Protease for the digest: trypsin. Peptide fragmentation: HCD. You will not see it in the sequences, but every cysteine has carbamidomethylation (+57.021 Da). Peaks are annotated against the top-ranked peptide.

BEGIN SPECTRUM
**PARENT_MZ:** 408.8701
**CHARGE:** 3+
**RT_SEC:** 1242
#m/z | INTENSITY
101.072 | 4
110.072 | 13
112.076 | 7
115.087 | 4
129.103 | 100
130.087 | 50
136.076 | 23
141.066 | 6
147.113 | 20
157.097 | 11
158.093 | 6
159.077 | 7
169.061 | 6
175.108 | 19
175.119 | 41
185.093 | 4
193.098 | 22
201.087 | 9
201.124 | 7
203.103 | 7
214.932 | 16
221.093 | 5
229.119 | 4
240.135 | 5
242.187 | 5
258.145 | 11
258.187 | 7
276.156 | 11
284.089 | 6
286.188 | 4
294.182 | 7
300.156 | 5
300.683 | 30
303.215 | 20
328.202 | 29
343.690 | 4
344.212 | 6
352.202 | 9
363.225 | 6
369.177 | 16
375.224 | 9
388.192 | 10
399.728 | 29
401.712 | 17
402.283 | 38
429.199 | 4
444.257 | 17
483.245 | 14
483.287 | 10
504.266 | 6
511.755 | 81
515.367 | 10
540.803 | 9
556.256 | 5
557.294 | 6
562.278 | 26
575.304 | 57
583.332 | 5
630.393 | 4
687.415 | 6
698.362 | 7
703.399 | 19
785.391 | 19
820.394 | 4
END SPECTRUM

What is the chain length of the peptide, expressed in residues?
The peptide has 11 residues.

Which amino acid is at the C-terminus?
Arginine, R.

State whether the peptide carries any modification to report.
No modification to report.

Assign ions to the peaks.
ion	m/z
y1 +R	175.119
y4 +PTA	444.257
y5(2+) +R	300.683
y7(2+) +SD	401.712
y8(2+) +Y	483.245
y9(2+) +G	511.755
y10(2+) +T	562.278
b2 +TT	203.103
y1-NH3	158.093
y5-NH3	583.332
y6-NH3	698.362
y7-NH3	785.391
b2-H2O	185.093
a2	175.108
imm(Y)	136.076

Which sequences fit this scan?
1. TTGYSDRPTAR | 99%

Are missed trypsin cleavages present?
None present.

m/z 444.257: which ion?
The signal at m/z 444.257 is annotated y4: the last 4 residues (PTAR), charge 1+.

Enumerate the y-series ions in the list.
y1, y4, y5, y7, y8, y9 and y10.